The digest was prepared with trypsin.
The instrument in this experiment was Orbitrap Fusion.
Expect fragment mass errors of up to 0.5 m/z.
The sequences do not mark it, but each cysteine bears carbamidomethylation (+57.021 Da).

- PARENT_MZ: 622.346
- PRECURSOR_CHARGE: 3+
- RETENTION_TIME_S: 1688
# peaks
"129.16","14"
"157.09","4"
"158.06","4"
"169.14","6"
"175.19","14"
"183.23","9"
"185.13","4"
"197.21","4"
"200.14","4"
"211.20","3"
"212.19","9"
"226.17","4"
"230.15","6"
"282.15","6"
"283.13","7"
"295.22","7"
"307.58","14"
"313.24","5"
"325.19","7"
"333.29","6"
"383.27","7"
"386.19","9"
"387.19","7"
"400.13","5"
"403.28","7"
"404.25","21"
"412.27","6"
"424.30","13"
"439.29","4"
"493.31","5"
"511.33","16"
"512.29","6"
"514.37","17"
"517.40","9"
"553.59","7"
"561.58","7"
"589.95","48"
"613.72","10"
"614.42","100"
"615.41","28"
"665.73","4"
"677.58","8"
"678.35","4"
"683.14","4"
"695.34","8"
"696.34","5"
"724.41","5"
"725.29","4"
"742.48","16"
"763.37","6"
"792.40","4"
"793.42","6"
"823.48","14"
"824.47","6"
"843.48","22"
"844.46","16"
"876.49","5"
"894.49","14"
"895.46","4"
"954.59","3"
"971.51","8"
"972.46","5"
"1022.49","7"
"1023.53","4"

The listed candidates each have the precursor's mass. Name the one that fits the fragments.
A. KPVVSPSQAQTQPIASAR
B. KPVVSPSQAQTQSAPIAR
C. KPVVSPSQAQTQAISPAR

Candidate A: KPVVSPSQAQTQPIASAR. Matched b and y fragment ions: 20 for A, 17 for B and 17 for C.

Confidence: confident
Assigned peaks:
m/z 157.09: y1-H2O
m/z 175.19: y1
m/z 226.17: b2
m/z 325.19: b3
m/z 333.29: y3
m/z 386.19: y4-H2O
m/z 404.25: y4
m/z 412.27: b8(2+)
m/z 424.30: b4
m/z 493.31: b5-H2O
m/z 511.33: b5
m/z 512.29: b5 isotope
m/z 517.40: y5
m/z 614.42: y6
m/z 615.41: y6 isotope
m/z 695.34: b7
m/z 696.34: b7 isotope
m/z 724.41: y7-H2O
m/z 742.48: y7
m/z 823.48: b8
m/z 824.47: b8 isotope
m/z 843.48: y8
m/z 876.49: b9-H2O
m/z 894.49: b9
m/z 895.46: b9 isotope
m/z 971.51: y9
m/z 972.46: y9 isotope
m/z 1022.49: b10
m/z 1023.53: b10 isotope